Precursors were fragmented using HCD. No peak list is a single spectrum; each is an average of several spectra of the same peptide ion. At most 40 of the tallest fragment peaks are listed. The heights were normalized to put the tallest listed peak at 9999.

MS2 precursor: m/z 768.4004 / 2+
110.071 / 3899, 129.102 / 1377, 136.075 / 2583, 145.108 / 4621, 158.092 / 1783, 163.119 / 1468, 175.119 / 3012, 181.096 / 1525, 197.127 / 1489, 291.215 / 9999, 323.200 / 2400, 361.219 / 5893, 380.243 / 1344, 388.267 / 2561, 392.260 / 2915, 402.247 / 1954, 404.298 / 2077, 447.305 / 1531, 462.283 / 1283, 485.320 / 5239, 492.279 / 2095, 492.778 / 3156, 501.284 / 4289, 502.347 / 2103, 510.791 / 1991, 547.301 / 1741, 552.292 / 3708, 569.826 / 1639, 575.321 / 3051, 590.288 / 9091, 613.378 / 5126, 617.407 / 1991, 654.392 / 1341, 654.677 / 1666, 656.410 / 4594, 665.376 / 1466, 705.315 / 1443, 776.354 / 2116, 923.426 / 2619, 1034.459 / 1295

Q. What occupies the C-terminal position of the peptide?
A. It is arginine (R).

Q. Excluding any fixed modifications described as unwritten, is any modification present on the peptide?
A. Yes, an iTRAQ 4-plex tag on the N-terminus.

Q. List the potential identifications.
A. (+144.10)-VLQQFADNDVSR (near certain)

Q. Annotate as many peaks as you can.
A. 175.119 = y1+ +R, 361.219 = y3+ +VS, 590.288 = y5+ +ND, 705.315 = y6+ +D, 776.354 = y7+ +A, 923.426 = y8+ +F, 485.320 = b3+ +(+144.10)-VLQ, 613.378 = b4+ +Q, 158.092 = y1-NH3+, 1034.459 = y9-NH3+, 145.108 = tag ion